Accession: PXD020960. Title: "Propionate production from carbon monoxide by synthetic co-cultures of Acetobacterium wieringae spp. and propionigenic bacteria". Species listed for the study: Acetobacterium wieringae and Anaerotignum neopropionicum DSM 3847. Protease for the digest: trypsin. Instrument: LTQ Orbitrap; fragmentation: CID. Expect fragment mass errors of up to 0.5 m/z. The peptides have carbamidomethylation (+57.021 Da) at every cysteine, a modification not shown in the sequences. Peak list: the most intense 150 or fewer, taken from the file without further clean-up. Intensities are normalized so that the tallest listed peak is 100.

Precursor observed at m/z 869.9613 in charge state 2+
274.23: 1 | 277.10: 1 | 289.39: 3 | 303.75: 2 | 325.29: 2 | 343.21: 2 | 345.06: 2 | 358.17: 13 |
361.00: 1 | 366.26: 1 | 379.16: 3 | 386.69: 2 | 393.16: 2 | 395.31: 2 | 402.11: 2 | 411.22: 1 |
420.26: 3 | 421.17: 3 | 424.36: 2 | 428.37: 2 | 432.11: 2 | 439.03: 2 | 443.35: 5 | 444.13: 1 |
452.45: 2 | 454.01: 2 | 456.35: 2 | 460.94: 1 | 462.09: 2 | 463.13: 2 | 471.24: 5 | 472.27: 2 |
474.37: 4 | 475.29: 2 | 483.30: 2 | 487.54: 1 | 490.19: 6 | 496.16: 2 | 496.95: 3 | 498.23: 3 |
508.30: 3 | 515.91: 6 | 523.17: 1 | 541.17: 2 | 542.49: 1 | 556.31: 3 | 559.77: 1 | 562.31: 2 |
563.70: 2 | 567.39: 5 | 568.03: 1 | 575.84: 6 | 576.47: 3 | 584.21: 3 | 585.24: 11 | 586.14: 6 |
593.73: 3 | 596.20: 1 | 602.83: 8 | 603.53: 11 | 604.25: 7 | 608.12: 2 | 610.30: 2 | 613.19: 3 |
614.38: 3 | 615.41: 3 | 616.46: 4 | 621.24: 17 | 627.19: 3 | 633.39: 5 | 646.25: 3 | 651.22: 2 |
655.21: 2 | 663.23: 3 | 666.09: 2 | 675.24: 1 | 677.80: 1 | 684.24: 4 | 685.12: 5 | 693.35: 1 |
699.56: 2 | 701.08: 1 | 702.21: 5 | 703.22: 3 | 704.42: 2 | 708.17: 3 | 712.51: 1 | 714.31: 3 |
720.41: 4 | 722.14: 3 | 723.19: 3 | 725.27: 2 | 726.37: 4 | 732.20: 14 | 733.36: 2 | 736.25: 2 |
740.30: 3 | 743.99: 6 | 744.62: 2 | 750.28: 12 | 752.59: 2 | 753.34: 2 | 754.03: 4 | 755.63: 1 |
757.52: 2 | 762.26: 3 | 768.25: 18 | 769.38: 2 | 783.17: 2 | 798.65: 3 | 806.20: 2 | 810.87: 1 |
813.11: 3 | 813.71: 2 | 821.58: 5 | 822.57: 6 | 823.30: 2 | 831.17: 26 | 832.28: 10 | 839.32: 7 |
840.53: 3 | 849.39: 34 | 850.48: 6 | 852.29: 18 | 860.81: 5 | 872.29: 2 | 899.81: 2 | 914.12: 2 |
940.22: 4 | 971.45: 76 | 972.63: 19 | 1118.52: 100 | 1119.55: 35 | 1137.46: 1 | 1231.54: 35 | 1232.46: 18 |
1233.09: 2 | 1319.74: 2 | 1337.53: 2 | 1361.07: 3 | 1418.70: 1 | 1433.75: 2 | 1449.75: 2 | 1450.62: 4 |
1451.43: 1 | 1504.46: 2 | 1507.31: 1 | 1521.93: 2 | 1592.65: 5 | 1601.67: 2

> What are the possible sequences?
#1 FSSGEIFVPEMLIAAK: 99%

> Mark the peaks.
402.11 = y_4, 646.25 = y_6, 971.45 = y_9, 1118.52 = y_10, 1231.54 = y_11, 379.16 = b_4, 621.24 = b_6, 768.25 = b_7, 1450.62 = b_13, 1592.65 = b_15, 498.23 = y_5-NH3, 490.19 = b_5-H2O, 750.28 = b_7-H2O, 849.39 = b_8-H2O, 740.30 = a_7, 839.32 = a_8, 769.38 = b_7 M+1, 850.48 = b_8-H2O M+1, 972.63 = y_9 M+1, 1119.55 = y_10 M+1, 1232.46 = y_11 M+1, 1451.43 = b_13 M+1

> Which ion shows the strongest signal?
It is y_10 at m/z 1118.52: the last 10 residues (FVPEMLIAAK), charge 1+.

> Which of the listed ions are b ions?
b4, b6, b7, b13 and b15.